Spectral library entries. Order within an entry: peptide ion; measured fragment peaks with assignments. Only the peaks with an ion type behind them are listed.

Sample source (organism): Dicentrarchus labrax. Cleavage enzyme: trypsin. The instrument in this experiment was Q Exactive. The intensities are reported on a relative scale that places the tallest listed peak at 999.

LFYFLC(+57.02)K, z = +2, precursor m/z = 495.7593
Mz:84.081 | rel:80 | ann:imm(K-NH3)
Mz:86.097 | rel:999 | ann:imm(L/I)
Mz:120.081 | rel:792 | ann:imm(F)
Mz:129.102 | rel:99 | ann:y1-H2O
Mz:130.086 | rel:30 | ann:y1-NH3
Mz:133.043 | rel:32 | ann:imm(C(cam))
Mz:136.076 | rel:164 | ann:imm(Y)
Mz:147.113 | rel:69 | ann:y1
Mz:233.165 | rel:457 | ann:a2
Mz:261.159 | rel:80 | ann:b2
Mz:274.121 | rel:36 | ann:int. LC(+57.02)
Mz:283.144 | rel:75 | ann:int. FY-CO
Mz:289.132 | rel:39 | ann:y2-H2O
Mz:307.143 | rel:275 | ann:y2
Mz:311.139 | rel:134 | ann:int. FY
Mz:420.227 | rel:82 | ann:y3
Mz:424.222 | rel:57 | ann:b3
Mz:567.295 | rel:99 | ann:y4
Mz:730.357 | rel:80 | ann:y5
Certainty: 99%

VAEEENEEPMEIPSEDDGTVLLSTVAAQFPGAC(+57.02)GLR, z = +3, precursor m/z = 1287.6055
Mz:330.130 | rel:52 | ann:int. AEE
Mz:345.225 | rel:52 | ann:y3
Mz:358.142 | rel:153 | ann:int. EPM
Mz:373.135 | rel:92 | ann:int. EEN
Mz:429.161 | rel:87 | ann:int. PSED
Mz:459.172 | rel:43 | ann:int. AEEE
Mz:471.228 | rel:110 | ann:int. PMEI
Mz:502.179 | rel:45 | ann:int. EEEN
Mz:505.256 | rel:95 | ann:y4
Mz:544.188 | rel:102 | ann:int. PSEDD
Mz:558.244 | rel:61 | ann:b5
Mz:576.293 | rel:44 | ann:y5
Mz:633.313 | rel:55 | ann:y6
Mz:655.256 | rel:55 | ann:b6-NH3
Mz:672.283 | rel:80 | ann:b6
Mz:713.340 | rel:61 | ann:y7-NH3
Mz:730.367 | rel:999 | ann:y7
Mz:773.331 | rel:56 | ann:a7
Mz:783.316 | rel:267 | ann:b7-H2O
Mz:784.307 | rel:115 | ann:b7-NH3
Mz:801.327 | rel:229 | ann:b7
Mz:877.435 | rel:618 | ann:y8
Mz:912.361 | rel:90 | ann:b8-H2O
Mz:913.346 | rel:169 | ann:b8-NH3
Mz:930.370 | rel:379 | ann:b8
Mz:988.471 | rel:118 | ann:y9-NH3
Mz:1005.495 | rel:440 | ann:y9
Mz:1076.531 | rel:630 | ann:y10
Mz:1147.569 | rel:793 | ann:y11
Mz:1158.458 | rel:55 | ann:b10
Mz:1246.637 | rel:252 | ann:y12
Mz:1270.487 | rel:45 | ann:b11-NH3
Mz:1347.683 | rel:145 | ann:y13
Mz:1382.585 | rel:52 | ann:b12-H2O
Mz:1383.573 | rel:116 | ann:b12-NH3
Mz:1400.587 | rel:274 | ann:b12
Mz:1434.719 | rel:320 | ann:y14
Mz:1547.799 | rel:82 | ann:y15
Mz:1548.810 | rel:125 | ann:y15 isotope
Mz:1660.885 | rel:84 | ann:y16
Certainty: 99%

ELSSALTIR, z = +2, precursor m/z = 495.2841
Mz:74.061 | rel:57 | ann:imm(T)
Mz:84.045 | rel:133 | ann:imm(E-H2O)
Mz:86.097 | rel:999 | ann:imm(L/I)
Mz:102.055 | rel:146 | ann:a1
Mz:141.066 | rel:57 | ann:int. SA-H2O
Mz:147.076 | rel:89 | ann:int. SS-CO
Mz:157.061 | rel:84 | ann:int. SS-H2O
Mz:158.092 | rel:33 | ann:y1-NH3
Mz:159.076 | rel:41 | ann:int. SA
Mz:173.128 | rel:193 | ann:int. LS-CO
Mz:175.071 | rel:51 | ann:int. SS
Mz:175.119 | rel:251 | ann:y1
Mz:201.123 | rel:65 | ann:int. LS
Mz:215.139 | rel:903 | ann:a2
Mz:225.123 | rel:165 | ann:b2-H2O
Mz:228.097 | rel:60 | ann:int. SSA-H2O
Mz:243.134 | rel:102 | ann:b2
Mz:246.108 | rel:45 | ann:int. SSA
Mz:271.176 | rel:45 | ann:y2-NH3
Mz:288.203 | rel:92 | ann:y2
Mz:312.155 | rel:113 | ann:b3-H2O
Mz:389.250 | rel:381 | ann:y3
Mz:502.334 | rel:455 | ann:y4
Mz:573.372 | rel:319 | ann:y5
Mz:660.404 | rel:217 | ann:y6
Mz:747.434 | rel:383 | ann:y7
Certainty: 99%

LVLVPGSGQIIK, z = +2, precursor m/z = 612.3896
Mz:86.097 | rel:805 | ann:imm(L/I)
Mz:101.072 | rel:28 | ann:imm(Q)
Mz:129.102 | rel:63 | ann:y1-H2O
Mz:130.086 | rel:39 | ann:y1-NH3
Mz:147.113 | rel:69 | ann:y1
Mz:155.082 | rel:44 | ann:int. PG
Mz:185.165 | rel:595 | ann:a2
Mz:197.129 | rel:31 | ann:int. VP
Mz:213.160 | rel:999 | ann:b2
Mz:254.150 | rel:43 | ann:int. VPG
Mz:312.228 | rel:52 | ann:int. VLV
Mz:326.244 | rel:559 | ann:b3
Mz:397.317 | rel:56 | ann:a4
Mz:400.237 | rel:156 | ann:y8^2
Mz:425.312 | rel:35 | ann:b4
Mz:427.194 | rel:127 | ann:int. PGSGQ
Mz:540.278 | rel:187 | ann:int. PGSGQI
Mz:558.361 | rel:24 | ann:y5
Mz:645.392 | rel:27 | ann:y6
Mz:702.415 | rel:76 | ann:y7
Mz:782.438 | rel:32 | ann:y8-NH3
Mz:799.466 | rel:863 | ann:y8
Mz:898.535 | rel:61 | ann:y9
Mz:1011.622 | rel:56 | ann:y10
Certainty: 99%

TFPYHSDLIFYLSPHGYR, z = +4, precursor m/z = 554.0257
Mz:175.119 | rel:108 | ann:y1
Mz:221.128 | rel:999 | ann:a2
Mz:249.123 | rel:86 | ann:b2
Mz:266.635 | rel:147 | ann:y4^2
Mz:395.203 | rel:88 | ann:y3
Mz:532.260 | rel:67 | ann:y4
Mz:600.239 | rel:68 | ann:int. PYHSD
Mz:629.317 | rel:341 | ann:y5
Mz:713.326 | rel:112 | ann:int. PYHSDL
Mz:716.346 | rel:305 | ann:y6
Mz:829.424 | rel:234 | ann:y7
Mz:992.497 | rel:174 | ann:y8
Mz:1139.565 | rel:125 | ann:y9
Certainty: 99%